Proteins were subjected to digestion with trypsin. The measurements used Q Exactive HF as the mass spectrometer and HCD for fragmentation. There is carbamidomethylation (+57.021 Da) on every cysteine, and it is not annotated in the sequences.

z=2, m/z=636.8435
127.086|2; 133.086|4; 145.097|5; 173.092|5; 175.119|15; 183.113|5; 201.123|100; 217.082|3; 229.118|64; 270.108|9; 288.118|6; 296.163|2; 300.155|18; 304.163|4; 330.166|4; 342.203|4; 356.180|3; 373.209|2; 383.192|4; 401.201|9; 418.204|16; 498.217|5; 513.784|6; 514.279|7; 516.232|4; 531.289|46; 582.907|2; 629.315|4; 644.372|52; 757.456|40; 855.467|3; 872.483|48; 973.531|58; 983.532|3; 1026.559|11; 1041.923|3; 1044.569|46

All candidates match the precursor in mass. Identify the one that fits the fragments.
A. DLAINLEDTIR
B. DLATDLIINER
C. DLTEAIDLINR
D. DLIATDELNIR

DLATDLIINER, labeled B.

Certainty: high
Fragment assignments:
* 201.123 = a2
* 229.118 = b2
* 973.531 = y8
* 644.372 = y5
* 872.483 = y7
* 531.289 = y4
* 1044.569 = y9
* 757.456 = y6
* 300.155 = b3
* 418.204 = y3
* 175.119 = y1
* 1026.559 = y9-H2O
* 401.201 = b4
* 270.108 = int(ATD-H2O)
* 514.279 = y9-NH3^2
* 288.118 = int(ATD)
* 513.784 = y9-H2O^2
* 173.092 = int(AT)
* 498.217 = b5-H2O
* 145.097 = int(AT-CO)
* 383.192 = b4-H2O
* 629.315 = b6
* 330.166 = int(TDL)
* 516.232 = b5
* 342.203 = int(DLI)
* 304.163 = y2
* 217.082 = int(TD)
* 373.209 = a4